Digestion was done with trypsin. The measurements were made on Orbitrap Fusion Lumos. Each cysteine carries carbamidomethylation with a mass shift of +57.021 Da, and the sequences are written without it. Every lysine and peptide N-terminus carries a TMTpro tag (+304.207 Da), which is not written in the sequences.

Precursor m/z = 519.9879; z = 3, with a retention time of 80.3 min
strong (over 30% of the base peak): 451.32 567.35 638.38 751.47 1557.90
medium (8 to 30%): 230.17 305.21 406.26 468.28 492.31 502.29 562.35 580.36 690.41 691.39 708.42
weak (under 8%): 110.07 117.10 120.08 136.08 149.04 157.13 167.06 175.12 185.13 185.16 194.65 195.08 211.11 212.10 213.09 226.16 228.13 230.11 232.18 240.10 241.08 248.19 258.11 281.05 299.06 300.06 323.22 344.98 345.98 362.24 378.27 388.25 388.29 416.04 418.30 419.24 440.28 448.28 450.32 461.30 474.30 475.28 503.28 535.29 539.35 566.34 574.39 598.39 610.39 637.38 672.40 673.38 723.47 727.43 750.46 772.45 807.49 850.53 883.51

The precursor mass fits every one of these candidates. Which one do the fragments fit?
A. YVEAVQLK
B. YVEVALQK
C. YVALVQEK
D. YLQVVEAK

Choice C, YVALVQEK. Matching b and y ions: 4 for A, 4 for B, 10 for C and 4 for D.

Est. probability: 85%
Competing matches: YVAIVQEK - 15%
Peak assignments under the best match:
- imm. Y, 136.08
- AL-CO internal, 157.13
- AL internal, 185.13
- y1++, 226.16
- VQ internal, 228.13
- QE-CO internal, 230.11
- QE-H2O internal, 240.10
- QE internal, 258.11
- intact tag, 305.21
- a1+, 440.28
- y1+, 451.32
- b1+, 468.28
- a2+, 539.35
- y2-H2O+, 562.35
- b2+, 567.35
- y2+, 580.36
- a3+, 610.39
- b3+, 638.38
- y3-H2O+, 690.41
- y3-NH3+, 691.39
- y3+, 708.42
- a4+, 723.47
- b4+, 751.47
- y4+, 807.49
- b5+, 850.53